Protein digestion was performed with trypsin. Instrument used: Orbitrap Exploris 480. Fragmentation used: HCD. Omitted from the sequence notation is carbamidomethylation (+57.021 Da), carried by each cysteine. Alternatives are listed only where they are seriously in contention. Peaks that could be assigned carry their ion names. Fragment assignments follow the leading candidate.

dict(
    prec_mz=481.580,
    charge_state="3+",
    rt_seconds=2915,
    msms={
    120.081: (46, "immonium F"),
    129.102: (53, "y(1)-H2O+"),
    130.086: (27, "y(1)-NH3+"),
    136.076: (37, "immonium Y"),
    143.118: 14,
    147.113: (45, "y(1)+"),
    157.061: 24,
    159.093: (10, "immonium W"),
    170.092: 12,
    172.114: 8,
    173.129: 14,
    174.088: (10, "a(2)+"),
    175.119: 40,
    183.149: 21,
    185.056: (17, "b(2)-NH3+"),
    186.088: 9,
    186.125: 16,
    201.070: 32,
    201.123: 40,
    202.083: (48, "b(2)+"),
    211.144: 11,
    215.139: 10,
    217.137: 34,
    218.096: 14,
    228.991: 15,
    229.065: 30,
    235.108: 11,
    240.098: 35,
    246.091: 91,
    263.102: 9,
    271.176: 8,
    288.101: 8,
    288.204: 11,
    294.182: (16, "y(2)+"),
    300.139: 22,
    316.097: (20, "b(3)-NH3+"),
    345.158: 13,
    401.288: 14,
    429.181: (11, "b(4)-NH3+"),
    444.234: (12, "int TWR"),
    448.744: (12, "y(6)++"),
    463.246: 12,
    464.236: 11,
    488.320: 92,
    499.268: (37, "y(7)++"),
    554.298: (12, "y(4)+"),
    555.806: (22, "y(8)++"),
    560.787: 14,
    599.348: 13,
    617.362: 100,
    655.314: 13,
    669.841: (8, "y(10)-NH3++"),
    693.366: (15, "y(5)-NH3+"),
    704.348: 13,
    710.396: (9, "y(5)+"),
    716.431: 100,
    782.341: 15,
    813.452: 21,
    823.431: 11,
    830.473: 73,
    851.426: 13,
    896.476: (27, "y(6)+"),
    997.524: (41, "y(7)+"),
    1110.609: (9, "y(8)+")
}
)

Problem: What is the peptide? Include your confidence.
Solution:
  SNMLTWRPYFK	99%

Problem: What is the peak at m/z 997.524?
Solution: mz=997.524; ion=y(7)+; description=the last 7 residues (TWRPYFK), charge 1+

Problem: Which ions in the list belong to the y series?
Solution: y1, y2, y4, y5, y6, y7 and y8.

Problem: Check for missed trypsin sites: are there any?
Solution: No missed sites.

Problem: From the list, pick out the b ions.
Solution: b2.